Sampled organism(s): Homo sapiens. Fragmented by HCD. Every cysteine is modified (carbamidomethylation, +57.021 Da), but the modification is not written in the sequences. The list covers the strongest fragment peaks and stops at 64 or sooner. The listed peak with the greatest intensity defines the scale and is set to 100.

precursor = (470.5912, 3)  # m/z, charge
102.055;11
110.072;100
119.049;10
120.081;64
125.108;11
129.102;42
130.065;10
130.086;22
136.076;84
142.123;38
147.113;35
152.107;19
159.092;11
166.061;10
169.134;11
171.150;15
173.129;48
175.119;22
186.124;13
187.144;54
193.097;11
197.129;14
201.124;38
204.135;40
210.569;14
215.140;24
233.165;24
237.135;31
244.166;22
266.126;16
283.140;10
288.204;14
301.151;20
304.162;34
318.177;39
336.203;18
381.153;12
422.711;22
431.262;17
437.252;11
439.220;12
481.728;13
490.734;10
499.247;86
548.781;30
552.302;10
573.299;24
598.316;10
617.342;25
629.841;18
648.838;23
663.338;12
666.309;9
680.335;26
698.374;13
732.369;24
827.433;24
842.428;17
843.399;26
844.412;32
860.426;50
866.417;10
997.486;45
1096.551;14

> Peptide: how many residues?
The peptide is 12 residues long.

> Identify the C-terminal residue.
K, that is, lysine.

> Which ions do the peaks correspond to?
110.072 -> H immonium, 499.247 -> y8^2+, 187.144 -> a2, 860.426 -> y7, 173.129 -> int TV-CO, 997.486 -> y8, 129.102 -> y1-H2O, 204.135 -> y2, 318.177 -> y3, 201.124 -> int TV, 147.113 -> y1, 237.135 -> int VH, 548.781 -> y9^2+, 843.399 -> y7-NH3, 617.342 -> y5, 732.369 -> y6, 215.140 -> b2, 648.838 -> y11^2+, 130.086 -> y1-NH3, 301.151 -> y3-NH3, 336.203 -> int VVH, 431.262 -> y4, 266.126 -> int HQ, 1096.551 -> y9, 197.129 -> b2-H2O, 186.124 -> y2-H2O, 381.153 -> int HQD, 437.252 -> int TVVH, 159.092 -> W immonium, 490.734 -> y8-NH3^2+, 598.316 -> y10^2+

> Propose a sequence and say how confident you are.
LTVVHQDWLNGK
Assignment confidence: near certain, 99%

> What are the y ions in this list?
y1, y2, y3, y4, y5, y6, y7, y8, y9, y10 and y11.

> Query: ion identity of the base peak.
m/z 110.072 corresponds to H immonium, i.e. the immonium ion of histidine.